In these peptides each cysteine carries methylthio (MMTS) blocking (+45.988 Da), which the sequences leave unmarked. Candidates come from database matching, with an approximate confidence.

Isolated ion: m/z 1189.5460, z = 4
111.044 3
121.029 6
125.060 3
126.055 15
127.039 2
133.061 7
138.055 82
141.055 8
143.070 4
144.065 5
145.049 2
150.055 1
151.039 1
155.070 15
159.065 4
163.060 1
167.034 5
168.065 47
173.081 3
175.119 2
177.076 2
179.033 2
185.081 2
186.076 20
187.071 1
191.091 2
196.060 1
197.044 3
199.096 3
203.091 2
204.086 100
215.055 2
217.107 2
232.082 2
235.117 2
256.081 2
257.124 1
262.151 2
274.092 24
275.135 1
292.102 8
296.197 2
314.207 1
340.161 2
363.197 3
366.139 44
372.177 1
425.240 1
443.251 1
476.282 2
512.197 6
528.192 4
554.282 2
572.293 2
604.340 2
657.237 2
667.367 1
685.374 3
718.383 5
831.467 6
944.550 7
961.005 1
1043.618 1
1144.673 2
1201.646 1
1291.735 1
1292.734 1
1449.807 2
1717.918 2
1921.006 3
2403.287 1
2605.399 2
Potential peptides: not identified

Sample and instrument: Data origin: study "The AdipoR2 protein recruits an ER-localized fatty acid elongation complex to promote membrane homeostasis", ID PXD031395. The study covers Caenorhabditis elegans and Homo sapiens. Sample details: strain: HEK293; material: cells; extract: anti-HA immunoprecipitate; method: Q Exactive HF, HCD. The peptides come from proteins digested with trypsin. The fragmentation method was HCD.